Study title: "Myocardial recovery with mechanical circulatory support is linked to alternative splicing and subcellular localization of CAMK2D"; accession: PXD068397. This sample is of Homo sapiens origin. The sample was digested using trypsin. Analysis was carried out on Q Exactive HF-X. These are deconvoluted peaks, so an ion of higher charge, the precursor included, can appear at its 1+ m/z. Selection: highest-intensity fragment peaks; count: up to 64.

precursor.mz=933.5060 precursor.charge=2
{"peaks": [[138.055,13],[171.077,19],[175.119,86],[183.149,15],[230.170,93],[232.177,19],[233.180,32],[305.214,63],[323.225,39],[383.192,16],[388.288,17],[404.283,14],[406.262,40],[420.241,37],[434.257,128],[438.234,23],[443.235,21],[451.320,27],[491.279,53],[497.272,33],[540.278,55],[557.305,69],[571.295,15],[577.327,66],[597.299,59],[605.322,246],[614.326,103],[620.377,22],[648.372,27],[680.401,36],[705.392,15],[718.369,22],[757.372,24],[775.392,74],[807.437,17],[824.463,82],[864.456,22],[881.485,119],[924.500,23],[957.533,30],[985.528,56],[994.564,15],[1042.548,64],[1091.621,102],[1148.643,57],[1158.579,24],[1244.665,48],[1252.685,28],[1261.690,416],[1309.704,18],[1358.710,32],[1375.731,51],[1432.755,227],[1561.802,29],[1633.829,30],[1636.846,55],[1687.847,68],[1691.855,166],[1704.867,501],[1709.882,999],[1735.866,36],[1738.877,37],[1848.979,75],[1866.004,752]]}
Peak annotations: y1 +R 175.119, y5 557.305, y6 +G 614.326, y8 +PI 824.463, y9 +G 881.485, y10 +L 994.564, y11 +P 1091.621, y12 +G 1148.643, y13 +P(ox) 1261.690, y14 +N 1375.731, y15 +G 1432.755, b1 +(tmtpro)-E 434.257, b2 +G 491.279, b3 +N 605.322, b4 +P(ox) 718.369, b5 +G 775.392, b7 +PL 985.528, b8 +G 1042.548, b10 +PI 1252.685, b11 +G 1309.704, y5-NH3 540.278, y6-NH3 597.299, y8-NH3 807.437, y9-NH3 864.456, y13-NH3 1244.665, y14-NH3 1358.710, a1 406.262, a3 577.327, a7 957.533, precursor-H2O^2 924.500, precursor 1866.004, int. P(ox)G 171.077, int. P(ox)P(ox)GV 383.192, int. P(ox)GPLG 438.234, whole tag 305.214
ID: (tmtpro)-EGNP(ox)GPLGPIGP(ox)P(ox)GVR - 75%
Neutral mass: 1864.997 Da